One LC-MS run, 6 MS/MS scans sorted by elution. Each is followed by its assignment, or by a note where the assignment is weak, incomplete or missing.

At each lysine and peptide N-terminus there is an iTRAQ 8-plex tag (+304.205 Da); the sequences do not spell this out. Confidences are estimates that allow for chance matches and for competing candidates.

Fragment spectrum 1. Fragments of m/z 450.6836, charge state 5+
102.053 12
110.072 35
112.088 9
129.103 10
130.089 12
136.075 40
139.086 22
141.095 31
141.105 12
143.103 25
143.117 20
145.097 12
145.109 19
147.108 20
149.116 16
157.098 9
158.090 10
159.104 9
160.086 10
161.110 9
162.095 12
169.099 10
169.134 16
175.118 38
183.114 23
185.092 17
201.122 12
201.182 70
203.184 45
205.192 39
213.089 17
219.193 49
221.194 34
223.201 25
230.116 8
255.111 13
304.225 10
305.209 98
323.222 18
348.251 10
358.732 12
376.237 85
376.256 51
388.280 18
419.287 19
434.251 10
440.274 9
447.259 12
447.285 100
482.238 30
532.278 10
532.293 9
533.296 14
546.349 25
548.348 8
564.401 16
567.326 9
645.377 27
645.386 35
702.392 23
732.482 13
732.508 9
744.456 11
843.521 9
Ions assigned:
* 564.401 = y2 +LK
* 732.482 = y4 +PA
* 376.256 = b1 +A
* 447.285 = b2 +A
* 546.349 = b3 +V
* 843.521 = b11++
* 348.251 = a1
* 419.287 = a2
* 102.053 = Imm-E
* 305.209 = intact tag
Peptide call: AAVPDKVVEPALK, 90%
Intensity explained: 24%

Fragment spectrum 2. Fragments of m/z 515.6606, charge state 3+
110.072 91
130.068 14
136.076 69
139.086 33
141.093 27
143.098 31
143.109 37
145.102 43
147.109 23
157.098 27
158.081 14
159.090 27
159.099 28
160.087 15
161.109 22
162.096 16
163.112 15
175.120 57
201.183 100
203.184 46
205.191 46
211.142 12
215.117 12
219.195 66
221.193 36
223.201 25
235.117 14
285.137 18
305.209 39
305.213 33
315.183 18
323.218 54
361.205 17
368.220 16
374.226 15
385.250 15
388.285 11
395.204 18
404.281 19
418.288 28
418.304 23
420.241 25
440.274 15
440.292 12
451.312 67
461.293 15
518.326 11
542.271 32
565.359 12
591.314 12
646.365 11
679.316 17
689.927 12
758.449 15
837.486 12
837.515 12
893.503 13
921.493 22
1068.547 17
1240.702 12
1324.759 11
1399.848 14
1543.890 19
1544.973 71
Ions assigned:
* 175.120 = y1 +R
* 385.250 = y3 +PL
* 418.304 = b1 +I
* 565.359 = b2 +F
* 1544.973 = prec
* 136.076 = Imm-Y
* 305.213 = intact tag
Peptide call: IFYKPLR, 90%
Intensity explained: 16%

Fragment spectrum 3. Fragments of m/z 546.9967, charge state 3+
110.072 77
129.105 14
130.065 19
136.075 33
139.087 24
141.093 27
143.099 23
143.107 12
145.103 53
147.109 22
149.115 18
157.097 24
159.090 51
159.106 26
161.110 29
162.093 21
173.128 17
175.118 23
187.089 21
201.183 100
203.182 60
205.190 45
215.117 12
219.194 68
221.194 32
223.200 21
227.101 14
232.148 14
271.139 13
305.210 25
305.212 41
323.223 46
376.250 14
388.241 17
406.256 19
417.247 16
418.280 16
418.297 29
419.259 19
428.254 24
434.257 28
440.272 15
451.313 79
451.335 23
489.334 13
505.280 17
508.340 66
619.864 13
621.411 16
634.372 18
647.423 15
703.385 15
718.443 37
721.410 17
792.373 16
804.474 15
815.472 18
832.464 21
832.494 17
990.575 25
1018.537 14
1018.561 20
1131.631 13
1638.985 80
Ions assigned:
* 451.313 = y1 +K
* 508.340 = y2 +G
* 832.494 = b4
* 1018.561 = b5 +W
* 1131.631 = b6 +L
* 815.472 = b4-NH3
* 1638.985 = prec
* 159.090 = Imm-W
* 305.212 = intact tag
Peptide call: RLEEWLGK, 65%

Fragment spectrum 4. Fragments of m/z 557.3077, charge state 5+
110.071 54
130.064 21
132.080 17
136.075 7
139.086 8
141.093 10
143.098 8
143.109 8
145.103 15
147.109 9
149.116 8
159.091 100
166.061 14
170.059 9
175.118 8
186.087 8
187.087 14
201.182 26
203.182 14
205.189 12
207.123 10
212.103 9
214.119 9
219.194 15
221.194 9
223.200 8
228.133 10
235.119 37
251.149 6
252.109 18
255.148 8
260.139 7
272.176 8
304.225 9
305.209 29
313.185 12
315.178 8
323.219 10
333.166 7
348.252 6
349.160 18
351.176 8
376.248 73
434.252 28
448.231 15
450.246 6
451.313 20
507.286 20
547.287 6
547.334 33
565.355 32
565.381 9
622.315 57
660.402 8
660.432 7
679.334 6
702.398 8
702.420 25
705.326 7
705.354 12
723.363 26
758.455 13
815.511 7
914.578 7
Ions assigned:
* 451.313 = y1 +K
* 565.355 = y2 +N
* 702.420 = y3 +H
* 815.511 = y4 +L
* 914.578 = y5 +V
* 376.248 = b1 +A
* 507.286 = b2 +M
* 622.315 = b3 +D
* 723.363 = b4 +T
* 705.354 = b4-H2O
* 348.252 = a1
* 186.087 = internal NA
* 207.123 = internal PH-CO
* 214.119 = internal NV
* 228.133 = internal LN
* 235.119 = internal PH
* 251.149 = internal LH
* 252.109 = internal HN
* 313.185 = internal NVV
* 349.160 = internal PHN
* 351.176 = internal HNV
* 448.231 = internal PHNV
* 450.246 = internal HNVV
* 110.071 = Imm-H
* 159.091 = Imm-W
* 305.209 = intact tag
Peptide call: AMDTWLNADPHNVVVLHNK, 90%
Intensity explained: 59%

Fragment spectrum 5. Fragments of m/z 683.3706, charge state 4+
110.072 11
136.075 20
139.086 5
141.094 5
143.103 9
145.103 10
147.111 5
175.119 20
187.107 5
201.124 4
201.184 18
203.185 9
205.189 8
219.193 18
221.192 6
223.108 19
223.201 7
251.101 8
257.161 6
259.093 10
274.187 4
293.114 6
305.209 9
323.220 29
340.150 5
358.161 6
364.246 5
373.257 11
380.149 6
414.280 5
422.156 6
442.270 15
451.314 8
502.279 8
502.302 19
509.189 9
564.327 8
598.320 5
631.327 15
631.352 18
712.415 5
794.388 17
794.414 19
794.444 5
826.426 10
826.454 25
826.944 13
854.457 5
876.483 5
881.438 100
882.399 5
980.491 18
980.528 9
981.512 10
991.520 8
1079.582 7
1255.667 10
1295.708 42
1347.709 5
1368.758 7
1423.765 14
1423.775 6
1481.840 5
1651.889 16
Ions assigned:
* 175.119 = y1 +R
* 1255.667 = b5
* 1368.758 = b6 +L
* 1651.889 = b9 +EGP
* 826.454 = b9++
* 794.414 = y12-NH3++
Peptide call: MEEKELEGPNAASEKR, 90%
Intensity explained: 13%

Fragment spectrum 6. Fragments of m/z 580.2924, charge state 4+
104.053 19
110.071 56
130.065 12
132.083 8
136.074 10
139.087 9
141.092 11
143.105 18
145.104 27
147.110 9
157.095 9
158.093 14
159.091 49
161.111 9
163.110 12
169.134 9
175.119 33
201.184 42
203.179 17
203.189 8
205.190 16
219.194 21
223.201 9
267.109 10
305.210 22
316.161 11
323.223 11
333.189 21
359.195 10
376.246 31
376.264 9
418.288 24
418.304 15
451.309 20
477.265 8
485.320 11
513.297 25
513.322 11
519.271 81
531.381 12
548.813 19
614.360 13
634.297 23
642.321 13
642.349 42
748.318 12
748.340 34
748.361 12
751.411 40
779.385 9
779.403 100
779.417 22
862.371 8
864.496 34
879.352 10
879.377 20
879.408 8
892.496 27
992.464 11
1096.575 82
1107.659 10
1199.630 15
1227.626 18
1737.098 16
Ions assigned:
* 175.119 = y1 +R
* 333.189 = y3 +SA
* 519.271 = y4 +W
* 634.297 = y5 +D
* 748.340 = y6 +N
* 879.377 = y7 +M
* 992.464 = y8 +L
* 376.246 = b1 +A
* 642.349 = b3 +HE
* 779.417 = b4 +H
* 892.496 = b5 +I
* 1096.575 = b7 +FG
* 1227.626 = b8 +M
* 158.093 = y1-NH3
* 316.161 = y3-NH3
* 485.320 = a2
* 614.360 = a3
* 751.411 = a4
* 864.496 = a5
* 1199.630 = a8
* 267.109 = internal HE
* 104.053 = Imm-M
* 110.071 = Imm-H
* 159.091 = Imm-W
Peptide call: AHEHIFGMVLMNDWSAR, 99%
Intensity explained: 53%

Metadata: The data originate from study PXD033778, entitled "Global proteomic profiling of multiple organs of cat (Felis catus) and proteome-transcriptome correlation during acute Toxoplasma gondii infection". The sample was obtained from Felis catus. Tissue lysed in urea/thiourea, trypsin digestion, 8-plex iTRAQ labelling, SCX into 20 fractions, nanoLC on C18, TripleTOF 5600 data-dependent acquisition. Conditions of this sample: time: 7 days post-infection. Digestion protease: trypsin. MS instrument: TripleTOF 5600.